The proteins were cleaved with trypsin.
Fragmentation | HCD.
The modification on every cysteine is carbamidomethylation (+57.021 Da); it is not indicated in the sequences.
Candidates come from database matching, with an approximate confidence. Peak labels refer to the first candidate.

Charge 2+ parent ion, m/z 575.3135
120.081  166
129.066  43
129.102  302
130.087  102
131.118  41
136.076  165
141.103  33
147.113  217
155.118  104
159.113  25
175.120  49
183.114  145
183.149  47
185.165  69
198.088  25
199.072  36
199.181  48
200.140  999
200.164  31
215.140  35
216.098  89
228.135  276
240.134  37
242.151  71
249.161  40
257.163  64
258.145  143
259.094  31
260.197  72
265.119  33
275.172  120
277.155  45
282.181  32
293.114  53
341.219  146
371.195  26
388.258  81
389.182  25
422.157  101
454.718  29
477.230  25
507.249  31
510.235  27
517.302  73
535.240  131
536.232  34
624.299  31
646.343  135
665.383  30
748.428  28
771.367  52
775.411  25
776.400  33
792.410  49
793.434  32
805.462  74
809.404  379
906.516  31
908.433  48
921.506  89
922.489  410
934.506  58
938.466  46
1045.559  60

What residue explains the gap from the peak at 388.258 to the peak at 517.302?
The peaks are 129.044 apart, matching glutamate (E) with residue mass 129.043.

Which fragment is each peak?
147.113 y1 +K, 275.172 y2 +Q, 388.258 y3 +I, 517.302 y4 +E, 646.343 y5 +E, 809.404 y6 +Y, 922.489 y7 +L, 228.135 b2 +NL, 341.219 b3 +L, 129.102 y1-H2O, 130.087 y1-NH3, 257.163 y2-H2O, 258.145 y2-NH3, 200.140 a2, 242.151 internal-IQ, 249.161 internal-LY-CO, 259.094 internal-EE, 265.119 internal-YE-CO, 277.155 internal-LY, 293.114 internal-YE, 371.195 internal-EIQ, 422.157 internal-YEE, 535.240 internal-LYEE, 136.076 imm(Y)

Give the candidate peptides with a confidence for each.
NLLYEEIQK (confident)

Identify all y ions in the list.
y1, y2, y3, y4, y5, y6 and y7.